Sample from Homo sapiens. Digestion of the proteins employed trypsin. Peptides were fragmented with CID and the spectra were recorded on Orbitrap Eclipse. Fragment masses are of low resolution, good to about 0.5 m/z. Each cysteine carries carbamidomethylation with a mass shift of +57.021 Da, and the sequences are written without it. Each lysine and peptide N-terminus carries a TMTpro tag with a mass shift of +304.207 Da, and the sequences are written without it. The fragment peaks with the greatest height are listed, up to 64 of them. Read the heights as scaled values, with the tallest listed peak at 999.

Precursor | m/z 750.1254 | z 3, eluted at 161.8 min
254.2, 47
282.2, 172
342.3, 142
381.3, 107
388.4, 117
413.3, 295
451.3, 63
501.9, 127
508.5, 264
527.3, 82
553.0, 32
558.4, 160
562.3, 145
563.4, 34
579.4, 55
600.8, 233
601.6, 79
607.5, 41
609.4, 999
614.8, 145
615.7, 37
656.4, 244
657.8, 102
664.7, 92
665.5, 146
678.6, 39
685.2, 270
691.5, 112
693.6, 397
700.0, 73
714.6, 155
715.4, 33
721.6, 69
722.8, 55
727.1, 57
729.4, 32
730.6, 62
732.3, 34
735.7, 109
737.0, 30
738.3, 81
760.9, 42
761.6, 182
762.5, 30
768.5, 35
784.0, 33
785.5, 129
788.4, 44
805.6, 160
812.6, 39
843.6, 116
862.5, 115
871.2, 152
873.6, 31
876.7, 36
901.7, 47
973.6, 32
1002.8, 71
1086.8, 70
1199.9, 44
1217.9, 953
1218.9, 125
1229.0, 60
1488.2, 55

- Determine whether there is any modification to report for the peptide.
  Yes, it has oxidation on M1.

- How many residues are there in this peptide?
  Its length is 16 residues.

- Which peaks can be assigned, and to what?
  693.6: b10++; 685.2: b10-H2O++; 508.5: y2; 656.4: b9-H2O++; 761.6: y5; 558.4: y9-H2O++ or b7++; 871.2: b14++; 665.5: b9++; 614.8: b8++ or y10-H2O++; 501.9: y8-H2O++ or b6++; 388.4: b4++; 862.5: y6 or b14-H2O++; 735.7: b11-H2O++; 381.3: y5++; 664.7: y4; 1002.8: b6; 451.3: y1; 1229.0: b8; 901.7: y7-H2O; 607.5: y3; 678.6: b3; 812.6: b13-H2O++; 762.5: y5 isotope

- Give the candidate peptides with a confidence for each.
    M[+15.9949]LLPNILLTGTPGVGK (confident)

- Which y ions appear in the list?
  y1, y2, y3, y4 and y5.

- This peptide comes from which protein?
  Adenylate kinase isoenzyme 6 (AK6, Q9Y3D8), residues 1 to 16.